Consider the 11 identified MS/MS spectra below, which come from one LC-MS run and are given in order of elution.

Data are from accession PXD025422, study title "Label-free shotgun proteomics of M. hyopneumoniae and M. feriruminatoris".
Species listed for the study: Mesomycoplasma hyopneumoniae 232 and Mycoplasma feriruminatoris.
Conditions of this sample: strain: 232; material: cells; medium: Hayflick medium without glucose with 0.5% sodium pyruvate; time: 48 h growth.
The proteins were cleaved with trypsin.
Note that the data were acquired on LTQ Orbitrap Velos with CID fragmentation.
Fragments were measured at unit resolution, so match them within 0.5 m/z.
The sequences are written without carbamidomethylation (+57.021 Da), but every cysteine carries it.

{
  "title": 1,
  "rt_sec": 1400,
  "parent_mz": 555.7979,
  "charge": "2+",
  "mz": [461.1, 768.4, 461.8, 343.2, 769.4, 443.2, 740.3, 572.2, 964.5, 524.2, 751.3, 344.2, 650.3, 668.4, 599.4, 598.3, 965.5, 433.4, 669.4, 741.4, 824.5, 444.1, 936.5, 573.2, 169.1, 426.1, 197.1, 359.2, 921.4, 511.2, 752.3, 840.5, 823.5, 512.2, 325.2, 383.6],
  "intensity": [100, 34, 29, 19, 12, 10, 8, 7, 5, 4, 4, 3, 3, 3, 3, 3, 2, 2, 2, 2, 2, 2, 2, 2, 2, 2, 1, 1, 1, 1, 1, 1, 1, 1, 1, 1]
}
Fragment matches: 343.2 -> y3 | 426.1 -> b4-NH3 | 433.4 -> b8^2+ | 443.2 -> b4 | 444.1 -> b4 isotope | 572.2 -> b5 | 573.2 -> b5 isotope | 650.3 -> y6-H2O | 668.4 -> y6 | 740.3 -> a7 | 751.3 -> b7-NH3 | 752.3 -> b7-NH3 isotope | 768.4 -> b7 | 769.4 -> b7 isotope | 964.5 -> b9 | 965.5 -> b9 isotope
Match: NRGDEPVPVK, 99%

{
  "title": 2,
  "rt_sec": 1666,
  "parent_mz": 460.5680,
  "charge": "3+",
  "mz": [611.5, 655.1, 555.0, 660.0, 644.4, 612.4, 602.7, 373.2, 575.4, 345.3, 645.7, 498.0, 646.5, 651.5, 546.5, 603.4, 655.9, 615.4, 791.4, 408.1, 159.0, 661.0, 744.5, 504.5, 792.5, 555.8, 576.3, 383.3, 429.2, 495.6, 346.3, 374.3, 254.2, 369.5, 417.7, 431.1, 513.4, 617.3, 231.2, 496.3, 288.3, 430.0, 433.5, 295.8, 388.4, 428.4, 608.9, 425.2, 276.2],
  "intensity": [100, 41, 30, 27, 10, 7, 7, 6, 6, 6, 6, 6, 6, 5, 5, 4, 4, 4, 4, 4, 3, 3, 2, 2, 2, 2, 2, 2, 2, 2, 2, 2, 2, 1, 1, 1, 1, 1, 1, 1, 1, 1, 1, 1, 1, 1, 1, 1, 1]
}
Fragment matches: 159.0 -> b2 | 373.2 -> y3 | 374.3 -> y3 isotope | 498.0 -> y8^2+ | 504.5 -> b9^2+ | 555.0 -> y9^2+ | 611.5 -> y10^2+ | 615.4 -> y5 | 655.1 -> y11^2+ | 744.5 -> y6
Match: ASINHLENQPEK, 99%

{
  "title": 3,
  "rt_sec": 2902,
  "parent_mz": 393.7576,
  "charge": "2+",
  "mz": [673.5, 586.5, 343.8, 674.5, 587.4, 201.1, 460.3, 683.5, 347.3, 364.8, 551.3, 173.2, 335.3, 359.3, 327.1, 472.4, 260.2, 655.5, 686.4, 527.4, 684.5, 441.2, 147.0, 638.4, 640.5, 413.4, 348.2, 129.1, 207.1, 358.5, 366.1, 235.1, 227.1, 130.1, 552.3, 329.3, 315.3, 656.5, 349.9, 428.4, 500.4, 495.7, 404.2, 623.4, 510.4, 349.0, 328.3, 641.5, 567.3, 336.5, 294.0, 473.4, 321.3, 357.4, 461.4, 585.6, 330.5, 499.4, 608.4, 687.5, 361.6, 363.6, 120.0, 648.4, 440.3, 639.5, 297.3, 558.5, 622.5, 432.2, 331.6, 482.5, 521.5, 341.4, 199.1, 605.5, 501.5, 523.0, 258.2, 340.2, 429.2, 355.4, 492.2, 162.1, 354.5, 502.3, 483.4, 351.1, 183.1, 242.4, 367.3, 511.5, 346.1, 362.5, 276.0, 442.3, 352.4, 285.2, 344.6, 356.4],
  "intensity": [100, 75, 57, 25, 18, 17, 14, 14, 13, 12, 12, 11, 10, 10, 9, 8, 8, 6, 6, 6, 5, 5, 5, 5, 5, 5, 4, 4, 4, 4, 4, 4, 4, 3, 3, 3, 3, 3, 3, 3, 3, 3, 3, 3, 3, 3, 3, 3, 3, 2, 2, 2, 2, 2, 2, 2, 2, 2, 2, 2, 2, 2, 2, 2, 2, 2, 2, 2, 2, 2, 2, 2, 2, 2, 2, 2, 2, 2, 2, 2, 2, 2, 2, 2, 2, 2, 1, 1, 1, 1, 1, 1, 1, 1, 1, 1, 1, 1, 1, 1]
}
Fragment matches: 173.2 -> a2 | 201.1 -> b2 | 260.2 -> y2 | 315.3 -> b3 | 359.3 -> y3 | 428.4 -> b4 | 472.4 -> y4 | 473.4 -> y4 isotope | 510.4 -> b5-NH3 | 527.4 -> b5 | 586.5 -> y5 | 587.4 -> y5 isotope | 623.4 -> b6-NH3 | 640.5 -> b6 | 641.5 -> b6 isotope | 655.5 -> y6-H2O | 673.5 -> y6 | 674.5 -> y6 isotope
Match: ISNLVLK, 99%

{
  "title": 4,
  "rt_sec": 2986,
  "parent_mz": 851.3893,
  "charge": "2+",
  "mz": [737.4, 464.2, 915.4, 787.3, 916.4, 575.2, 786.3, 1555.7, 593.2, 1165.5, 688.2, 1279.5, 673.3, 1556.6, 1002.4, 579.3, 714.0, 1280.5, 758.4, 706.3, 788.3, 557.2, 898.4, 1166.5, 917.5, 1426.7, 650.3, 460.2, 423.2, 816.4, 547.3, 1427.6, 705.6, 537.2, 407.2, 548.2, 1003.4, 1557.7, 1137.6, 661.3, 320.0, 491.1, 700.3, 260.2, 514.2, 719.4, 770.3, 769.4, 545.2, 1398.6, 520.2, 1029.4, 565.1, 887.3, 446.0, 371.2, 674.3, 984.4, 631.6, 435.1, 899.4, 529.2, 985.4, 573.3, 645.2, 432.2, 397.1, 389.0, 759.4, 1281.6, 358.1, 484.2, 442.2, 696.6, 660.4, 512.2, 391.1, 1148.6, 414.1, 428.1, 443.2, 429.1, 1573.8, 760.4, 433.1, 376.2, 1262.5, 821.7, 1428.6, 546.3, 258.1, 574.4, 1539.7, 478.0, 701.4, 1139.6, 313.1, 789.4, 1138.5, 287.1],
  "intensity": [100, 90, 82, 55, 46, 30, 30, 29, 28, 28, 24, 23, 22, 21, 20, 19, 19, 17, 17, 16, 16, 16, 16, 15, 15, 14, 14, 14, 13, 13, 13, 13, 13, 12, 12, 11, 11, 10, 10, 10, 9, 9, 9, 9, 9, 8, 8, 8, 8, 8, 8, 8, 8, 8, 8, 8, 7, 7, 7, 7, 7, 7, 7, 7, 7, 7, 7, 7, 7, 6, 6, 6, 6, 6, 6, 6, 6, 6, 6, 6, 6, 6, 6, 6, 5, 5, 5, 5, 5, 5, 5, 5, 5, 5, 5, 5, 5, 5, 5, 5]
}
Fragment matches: 258.1 -> y2-H2O | 414.1 -> b3-NH3 | 423.2 -> y3 | 520.2 -> y4-NH3 | 537.2 -> y4 | 545.2 -> b4 | 579.3 -> y9^2+ | 645.2 -> a5 | 673.3 -> b5 | 674.3 -> b5 isotope | 700.3 -> y5 | 701.4 -> y5 isotope | 714.0 -> b11^2+ | 758.4 -> a6 | 770.3 -> y6-NH3 | 786.3 -> b6 | 787.3 -> y6 | 788.3 -> y6 isotope | 898.4 -> b7-NH3 or y7-H2O | 915.4 -> b7 | 916.4 -> y7 | 917.5 -> y7 isotope | 984.4 -> b8-H2O | 1002.4 -> b8 | 1003.4 -> b8 isotope | 1029.4 -> y8 | 1139.6 -> y9-H2O | 1148.6 -> b9-NH3 | 1165.5 -> b9 | 1166.5 -> b9 isotope | 1262.5 -> b10-NH3 | 1279.5 -> b10 | 1280.5 -> b10 isotope | 1398.6 -> a11 | 1426.7 -> b11 | 1427.6 -> b11 isotope | 1555.7 -> b12 | 1556.6 -> b12 isotope
Match: RCNNQLESYNFEK, 99%

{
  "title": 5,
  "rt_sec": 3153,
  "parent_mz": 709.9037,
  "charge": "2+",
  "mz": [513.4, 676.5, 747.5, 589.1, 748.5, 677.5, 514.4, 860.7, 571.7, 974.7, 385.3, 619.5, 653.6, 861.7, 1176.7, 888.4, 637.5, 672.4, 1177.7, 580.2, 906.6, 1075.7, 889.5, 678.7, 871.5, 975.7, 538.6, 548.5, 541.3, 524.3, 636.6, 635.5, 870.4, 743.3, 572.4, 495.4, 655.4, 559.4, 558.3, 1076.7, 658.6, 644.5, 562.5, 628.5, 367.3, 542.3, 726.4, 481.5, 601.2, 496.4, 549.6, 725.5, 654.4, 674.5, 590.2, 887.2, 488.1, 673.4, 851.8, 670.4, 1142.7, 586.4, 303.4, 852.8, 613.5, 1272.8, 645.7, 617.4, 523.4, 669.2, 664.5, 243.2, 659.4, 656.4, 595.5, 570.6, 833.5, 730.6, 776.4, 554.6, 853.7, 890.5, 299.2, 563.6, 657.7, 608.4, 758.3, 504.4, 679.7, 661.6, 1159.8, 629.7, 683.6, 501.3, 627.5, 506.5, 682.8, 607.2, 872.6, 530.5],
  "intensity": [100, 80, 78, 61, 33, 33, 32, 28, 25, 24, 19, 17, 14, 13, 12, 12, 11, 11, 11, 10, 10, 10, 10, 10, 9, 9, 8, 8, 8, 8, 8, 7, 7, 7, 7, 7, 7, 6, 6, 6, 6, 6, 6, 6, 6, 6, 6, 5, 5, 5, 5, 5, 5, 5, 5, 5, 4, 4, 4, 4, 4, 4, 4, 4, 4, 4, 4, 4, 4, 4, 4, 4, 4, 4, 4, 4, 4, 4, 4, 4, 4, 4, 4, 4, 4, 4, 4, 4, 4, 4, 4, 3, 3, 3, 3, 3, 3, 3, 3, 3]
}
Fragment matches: 243.2 -> b2 | 303.4 -> y2 | 495.4 -> y4-H2O | 513.4 -> y4 | 514.4 -> y4 isotope | 538.6 -> y9^2+ | 541.3 -> b5-H2O | 559.4 -> b5 | 589.1 -> y10^2+ | 653.6 -> y11^2+ | 655.4 -> b6-NH3 | 658.6 -> y5-H2O | 672.4 -> b6 | 673.4 -> b6 isotope | 676.5 -> y5 | 677.5 -> y5 isotope | 725.5 -> b7-H2O | 726.4 -> b7-NH3 | 747.5 -> y6 | 748.5 -> y6 isotope | 860.7 -> y7 | 861.7 -> y7 isotope | 888.4 -> b8-H2O | 906.6 -> b8 | 974.7 -> y8 | 975.7 -> y8 isotope | 1075.7 -> y9 | 1076.7 -> y9 isotope | 1176.7 -> y10 | 1177.7 -> y10 isotope | 1272.8 -> b11
Match: LETTNLAYPIRK, 99%

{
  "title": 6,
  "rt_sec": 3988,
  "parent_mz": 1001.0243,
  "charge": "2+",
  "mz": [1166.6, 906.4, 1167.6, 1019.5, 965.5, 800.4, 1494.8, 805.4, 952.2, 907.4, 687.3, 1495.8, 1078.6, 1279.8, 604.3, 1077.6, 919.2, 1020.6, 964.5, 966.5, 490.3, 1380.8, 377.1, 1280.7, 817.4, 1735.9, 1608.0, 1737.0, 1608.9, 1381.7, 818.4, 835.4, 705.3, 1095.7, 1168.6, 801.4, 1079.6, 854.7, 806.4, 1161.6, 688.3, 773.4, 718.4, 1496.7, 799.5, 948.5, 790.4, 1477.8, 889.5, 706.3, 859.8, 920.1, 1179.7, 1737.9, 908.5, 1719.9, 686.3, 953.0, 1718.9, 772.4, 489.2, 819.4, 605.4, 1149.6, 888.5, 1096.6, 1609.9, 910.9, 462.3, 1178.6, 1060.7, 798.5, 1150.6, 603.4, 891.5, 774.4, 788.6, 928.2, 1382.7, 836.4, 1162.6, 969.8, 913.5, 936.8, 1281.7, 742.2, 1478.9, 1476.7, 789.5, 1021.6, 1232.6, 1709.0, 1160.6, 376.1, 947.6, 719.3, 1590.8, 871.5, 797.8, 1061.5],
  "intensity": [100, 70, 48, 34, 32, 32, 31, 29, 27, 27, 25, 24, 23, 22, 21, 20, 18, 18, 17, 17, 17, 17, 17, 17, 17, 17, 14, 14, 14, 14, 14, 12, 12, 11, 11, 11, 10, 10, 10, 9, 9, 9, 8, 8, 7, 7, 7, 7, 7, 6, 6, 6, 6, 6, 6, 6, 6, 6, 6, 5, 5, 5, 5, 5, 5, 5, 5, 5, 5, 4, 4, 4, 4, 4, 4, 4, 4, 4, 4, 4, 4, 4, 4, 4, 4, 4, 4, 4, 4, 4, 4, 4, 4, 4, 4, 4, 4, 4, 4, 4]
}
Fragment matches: 376.1 -> b3-H2O | 377.1 -> b3-NH3 | 489.2 -> b4-H2O | 490.3 -> b4-NH3 | 603.4 -> b5-H2O | 604.3 -> y5 or b5-NH3 | 705.3 -> b6-NH3 | 706.3 -> b6-NH3 isotope | 718.4 -> y6 | 719.3 -> y6 isotope | 805.4 -> y7 | 806.4 -> y7 isotope | 817.4 -> b7-H2O | 835.4 -> b7 | 836.4 -> b7 isotope | 906.4 -> y8 | 907.4 -> y8 isotope | 964.5 -> b8-H2O | 965.5 -> b8-NH3 | 966.5 -> b8-NH3 isotope | 1019.5 -> y9 | 1020.6 -> y9 isotope | 1077.6 -> b9-H2O | 1078.6 -> b9-NH3 | 1079.6 -> b9-NH3 isotope | 1095.7 -> b9 | 1096.6 -> b9 isotope | 1149.6 -> y10-NH3 | 1150.6 -> y10-NH3 isotope | 1166.6 -> y10 | 1167.6 -> y10 isotope | 1178.6 -> b10-H2O | 1279.8 -> y11 | 1280.7 -> y11 isotope | 1380.8 -> y12 | 1381.7 -> y12 isotope | 1476.7 -> y13-H2O | 1477.8 -> y13-NH3 | 1478.9 -> y13-NH3 isotope | 1494.8 -> y13 | 1495.8 -> y13 isotope | 1590.8 -> y14-NH3 | 1608.0 -> y14 | 1608.9 -> y14 isotope | 1718.9 -> y15-NH3 | 1719.9 -> y15-NH3 isotope | 1735.9 -> y15 | 1737.0 -> y15 isotope
Match: QHQINTIFITSNTNLEK, 99%

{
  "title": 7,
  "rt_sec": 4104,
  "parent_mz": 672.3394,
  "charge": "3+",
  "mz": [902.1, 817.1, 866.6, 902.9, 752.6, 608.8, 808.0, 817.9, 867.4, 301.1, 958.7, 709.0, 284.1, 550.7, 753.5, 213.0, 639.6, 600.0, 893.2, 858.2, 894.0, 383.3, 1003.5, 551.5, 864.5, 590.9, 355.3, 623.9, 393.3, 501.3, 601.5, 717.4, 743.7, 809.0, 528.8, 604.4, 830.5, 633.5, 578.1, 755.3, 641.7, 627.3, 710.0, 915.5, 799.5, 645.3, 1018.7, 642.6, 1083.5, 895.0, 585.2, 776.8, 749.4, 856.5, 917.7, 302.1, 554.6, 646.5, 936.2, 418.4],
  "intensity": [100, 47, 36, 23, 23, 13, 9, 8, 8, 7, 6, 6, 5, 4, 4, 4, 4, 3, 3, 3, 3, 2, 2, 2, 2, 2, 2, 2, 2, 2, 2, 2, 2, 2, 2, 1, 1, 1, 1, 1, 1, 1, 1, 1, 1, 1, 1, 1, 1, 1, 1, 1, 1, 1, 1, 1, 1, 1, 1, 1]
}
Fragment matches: 213.0 -> b2 | 284.1 -> b3 | 383.3 -> b4 | 550.7 -> y9^2+ | 639.6 -> y17^3+ | 709.0 -> y12^2+ | 752.6 -> y13^2+ | 808.0 -> y14-H2O^2+ | 817.1 -> y14^2+ | 864.5 -> y7 | 866.6 -> y15^2+ | 902.1 -> y16^2+ | 958.7 -> y17^2+
Match: VLAVESNSDVHDQIDFVK, 99%

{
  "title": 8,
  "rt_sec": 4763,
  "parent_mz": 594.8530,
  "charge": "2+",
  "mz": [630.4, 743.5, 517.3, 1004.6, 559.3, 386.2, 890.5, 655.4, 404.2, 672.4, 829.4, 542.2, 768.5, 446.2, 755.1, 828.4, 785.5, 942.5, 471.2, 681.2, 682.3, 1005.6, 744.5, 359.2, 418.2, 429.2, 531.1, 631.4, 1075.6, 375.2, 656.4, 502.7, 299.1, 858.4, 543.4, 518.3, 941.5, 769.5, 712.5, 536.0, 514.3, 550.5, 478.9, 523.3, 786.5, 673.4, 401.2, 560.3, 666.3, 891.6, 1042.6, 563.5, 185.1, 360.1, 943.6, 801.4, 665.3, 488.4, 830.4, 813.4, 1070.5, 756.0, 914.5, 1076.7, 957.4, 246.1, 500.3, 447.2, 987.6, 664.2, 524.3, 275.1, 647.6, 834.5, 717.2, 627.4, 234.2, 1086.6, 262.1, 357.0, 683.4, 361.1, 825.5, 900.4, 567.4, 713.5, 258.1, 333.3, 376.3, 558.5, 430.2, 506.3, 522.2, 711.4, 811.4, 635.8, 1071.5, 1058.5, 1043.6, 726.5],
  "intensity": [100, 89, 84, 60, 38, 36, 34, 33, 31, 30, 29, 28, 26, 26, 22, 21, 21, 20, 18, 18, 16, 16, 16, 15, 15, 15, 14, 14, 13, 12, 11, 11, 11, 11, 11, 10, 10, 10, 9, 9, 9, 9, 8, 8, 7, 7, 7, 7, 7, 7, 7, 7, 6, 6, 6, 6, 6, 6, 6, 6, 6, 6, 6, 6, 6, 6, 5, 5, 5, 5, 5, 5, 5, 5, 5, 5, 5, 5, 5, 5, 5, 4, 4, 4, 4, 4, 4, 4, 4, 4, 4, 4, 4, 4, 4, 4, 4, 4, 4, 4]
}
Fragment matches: 185.1 -> b2 | 275.1 -> y2 | 299.1 -> b3 | 386.2 -> y3-H2O | 404.2 -> y3 | 418.2 -> a4 | 429.2 -> b4-NH3 | 430.2 -> b4-NH3 isotope | 446.2 -> b4 | 447.2 -> b4 isotope | 500.3 -> y4-NH3 | 502.7 -> y8^2+ | 517.3 -> y4 | 518.3 -> y4 isotope | 542.2 -> b5-NH3 | 559.3 -> b5 | 560.3 -> b5 isotope | 630.4 -> y5 | 631.4 -> y5 isotope | 655.4 -> b6-NH3 | 656.4 -> b6-NH3 isotope | 672.4 -> b6 | 673.4 -> b6 isotope | 726.5 -> y6-NH3 | 743.5 -> y6 | 744.5 -> y6 isotope | 768.5 -> b7-NH3 | 769.5 -> b7-NH3 isotope | 785.5 -> b7 | 786.5 -> b7 isotope | 890.5 -> y7 | 891.6 -> y7 isotope | 914.5 -> b8 | 987.6 -> y8-NH3 | 1004.6 -> y8 | 1005.6 -> y8 isotope | 1042.6 -> b9 | 1043.6 -> b9 isotope | 1075.6 -> y9 | 1076.7 -> y9 isotope
Match: IANFLIIEQK, 99%

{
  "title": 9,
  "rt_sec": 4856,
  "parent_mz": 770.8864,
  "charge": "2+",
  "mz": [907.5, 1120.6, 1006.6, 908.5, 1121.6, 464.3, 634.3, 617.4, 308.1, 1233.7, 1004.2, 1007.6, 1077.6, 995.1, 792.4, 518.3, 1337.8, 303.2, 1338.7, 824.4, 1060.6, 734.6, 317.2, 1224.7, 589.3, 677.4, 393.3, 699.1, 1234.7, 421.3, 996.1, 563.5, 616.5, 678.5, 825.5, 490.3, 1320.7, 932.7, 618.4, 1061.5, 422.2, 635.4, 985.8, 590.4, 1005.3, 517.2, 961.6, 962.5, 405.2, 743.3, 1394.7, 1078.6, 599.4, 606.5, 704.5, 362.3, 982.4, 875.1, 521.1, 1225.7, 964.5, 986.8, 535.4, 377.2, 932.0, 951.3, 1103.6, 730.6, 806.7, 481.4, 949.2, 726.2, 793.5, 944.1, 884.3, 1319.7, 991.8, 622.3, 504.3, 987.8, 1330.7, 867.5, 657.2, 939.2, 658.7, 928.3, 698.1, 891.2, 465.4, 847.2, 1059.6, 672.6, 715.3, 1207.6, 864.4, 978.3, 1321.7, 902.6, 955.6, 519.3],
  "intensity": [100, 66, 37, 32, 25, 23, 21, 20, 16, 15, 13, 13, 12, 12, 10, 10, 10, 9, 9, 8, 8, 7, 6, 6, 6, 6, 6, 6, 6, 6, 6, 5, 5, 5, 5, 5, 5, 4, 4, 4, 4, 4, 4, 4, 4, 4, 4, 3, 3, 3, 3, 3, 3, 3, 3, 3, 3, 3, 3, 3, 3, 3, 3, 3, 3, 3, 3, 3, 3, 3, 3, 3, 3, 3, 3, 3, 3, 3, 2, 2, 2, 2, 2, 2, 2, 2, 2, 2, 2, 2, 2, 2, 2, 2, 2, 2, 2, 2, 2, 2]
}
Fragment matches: 308.1 -> b3 | 317.2 -> y3 | 393.3 -> a4 | 421.3 -> b4 | 464.3 -> y4 | 465.4 -> y4 isotope | 517.2 -> b5-H2O | 518.3 -> b5-NH3 | 519.3 -> b5-NH3 isotope | 535.4 -> b5 | 563.5 -> y5 | 617.4 -> b6-NH3 | 618.4 -> b6-NH3 isotope | 634.3 -> b6 | 635.4 -> b6 isotope | 677.4 -> y6 | 792.4 -> y7 | 793.5 -> y7 isotope | 864.4 -> b8 | 907.5 -> y8 | 908.5 -> y8 isotope | 1006.6 -> y9 | 1007.6 -> y9 isotope | 1060.6 -> b10-NH3 | 1061.5 -> b10-NH3 isotope | 1077.6 -> b10 | 1078.6 -> b10 isotope | 1103.6 -> y10-NH3 | 1120.6 -> y10 | 1121.6 -> y10 isotope | 1207.6 -> b11-NH3 | 1224.7 -> b11 | 1225.7 -> b11 isotope | 1233.7 -> y11 | 1234.7 -> y11 isotope | 1319.7 -> b12-H2O | 1320.7 -> b12-NH3 | 1321.7 -> b12-NH3 isotope | 1337.8 -> b12 | 1338.7 -> b12 isotope | 1394.7 -> b13
Match: SGYINVDDNVFLGK, 99%

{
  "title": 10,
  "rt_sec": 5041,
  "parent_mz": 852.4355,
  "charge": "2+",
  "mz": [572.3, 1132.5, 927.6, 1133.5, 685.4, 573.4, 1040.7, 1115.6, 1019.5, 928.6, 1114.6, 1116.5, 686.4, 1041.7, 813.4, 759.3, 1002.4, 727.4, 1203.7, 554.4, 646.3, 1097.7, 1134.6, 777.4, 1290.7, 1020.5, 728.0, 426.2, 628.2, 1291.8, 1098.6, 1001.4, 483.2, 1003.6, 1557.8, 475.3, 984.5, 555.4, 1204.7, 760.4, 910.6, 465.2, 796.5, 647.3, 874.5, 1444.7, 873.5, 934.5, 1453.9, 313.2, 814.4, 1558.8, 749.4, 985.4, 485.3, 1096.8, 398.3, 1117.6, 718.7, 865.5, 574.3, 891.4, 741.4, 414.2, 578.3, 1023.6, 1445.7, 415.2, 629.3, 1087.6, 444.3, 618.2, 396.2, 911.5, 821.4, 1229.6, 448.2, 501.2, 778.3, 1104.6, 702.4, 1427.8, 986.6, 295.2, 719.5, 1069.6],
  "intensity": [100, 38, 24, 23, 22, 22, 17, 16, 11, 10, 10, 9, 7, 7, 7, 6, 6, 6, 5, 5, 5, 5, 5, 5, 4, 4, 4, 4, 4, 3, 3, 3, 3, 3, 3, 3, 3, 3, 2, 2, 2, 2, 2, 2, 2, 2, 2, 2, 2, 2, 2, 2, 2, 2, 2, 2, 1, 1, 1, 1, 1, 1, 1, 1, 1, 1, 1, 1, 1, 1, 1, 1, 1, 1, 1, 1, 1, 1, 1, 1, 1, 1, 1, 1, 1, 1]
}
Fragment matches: 475.3 -> y4 | 483.2 -> b4-H2O | 554.4 -> y5-H2O | 572.3 -> y5 | 573.4 -> y5 isotope | 646.3 -> b5-H2O | 685.4 -> y6 | 686.4 -> y6 isotope | 727.4 -> y12^2+ | 759.3 -> b6-H2O | 760.4 -> b6-H2O isotope | 777.4 -> b6 | 778.3 -> b6 isotope | 796.5 -> y7-NH3 | 813.4 -> y7 | 814.4 -> y7 isotope | 910.6 -> y8-NH3 | 911.5 -> y8-NH3 isotope | 927.6 -> y8 | 928.6 -> y8 isotope | 1001.4 -> b8-H2O | 1002.4 -> b8-NH3 | 1003.6 -> b8-NH3 isotope | 1019.5 -> b8 | 1020.5 -> b8 isotope | 1040.7 -> y9 | 1041.7 -> y9 isotope | 1114.6 -> b9-H2O | 1115.6 -> b9-NH3 | 1116.5 -> b9-NH3 isotope | 1132.5 -> b9 | 1133.5 -> b9 isotope | 1203.7 -> y10 | 1204.7 -> y10 isotope | 1290.7 -> y11 | 1291.8 -> y11 isotope | 1557.8 -> b13 | 1558.8 -> b13 isotope
Match: SYYSYLNQIPSQLK, 99%

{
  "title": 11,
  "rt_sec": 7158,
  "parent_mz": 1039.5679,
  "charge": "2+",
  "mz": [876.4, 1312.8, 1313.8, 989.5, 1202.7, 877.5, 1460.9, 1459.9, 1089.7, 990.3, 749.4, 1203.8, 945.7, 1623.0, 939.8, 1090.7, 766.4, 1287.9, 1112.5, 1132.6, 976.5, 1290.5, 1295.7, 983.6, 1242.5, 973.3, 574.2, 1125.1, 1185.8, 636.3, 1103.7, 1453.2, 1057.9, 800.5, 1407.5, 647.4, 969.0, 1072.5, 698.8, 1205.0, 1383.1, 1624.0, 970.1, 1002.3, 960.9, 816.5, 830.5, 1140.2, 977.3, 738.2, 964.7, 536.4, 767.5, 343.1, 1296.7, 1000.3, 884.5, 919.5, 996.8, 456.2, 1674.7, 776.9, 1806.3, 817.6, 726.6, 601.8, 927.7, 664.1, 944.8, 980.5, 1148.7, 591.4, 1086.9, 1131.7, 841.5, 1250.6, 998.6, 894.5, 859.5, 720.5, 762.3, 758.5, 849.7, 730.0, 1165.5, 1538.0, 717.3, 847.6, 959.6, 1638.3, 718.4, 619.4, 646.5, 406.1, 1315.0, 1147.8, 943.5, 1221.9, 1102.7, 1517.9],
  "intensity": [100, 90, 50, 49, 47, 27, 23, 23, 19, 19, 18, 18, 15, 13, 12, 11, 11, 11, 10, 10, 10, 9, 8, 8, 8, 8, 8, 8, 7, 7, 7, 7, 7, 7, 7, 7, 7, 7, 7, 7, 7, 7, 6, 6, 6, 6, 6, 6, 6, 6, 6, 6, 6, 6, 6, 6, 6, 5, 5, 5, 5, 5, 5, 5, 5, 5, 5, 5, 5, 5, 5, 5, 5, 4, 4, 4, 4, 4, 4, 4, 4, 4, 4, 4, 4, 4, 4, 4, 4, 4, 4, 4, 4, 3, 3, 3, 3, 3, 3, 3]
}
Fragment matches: 456.2 -> b4 | 536.4 -> y4 | 591.4 -> a5 | 619.4 -> b5 | 749.4 -> b6-NH3 | 762.3 -> y6-NH3 | 766.4 -> b6 | 767.5 -> b6 isotope | 859.5 -> y7-NH3 | 876.4 -> y7 | 877.5 -> y7 isotope | 959.6 -> b8-NH3 | 976.5 -> b8 | 989.5 -> y8 | 1089.7 -> b9 | 1090.7 -> b9 isotope | 1102.7 -> y9 | 1202.7 -> b10 | 1203.8 -> b10 isotope | 1295.7 -> y11-NH3 | 1296.7 -> y11-NH3 isotope | 1312.8 -> y11 | 1313.8 -> y11 isotope | 1459.9 -> y12 | 1460.9 -> y12 isotope | 1623.0 -> y13 | 1624.0 -> y13 isotope
Match: IENVYFPLLIPQDFIEK, 90%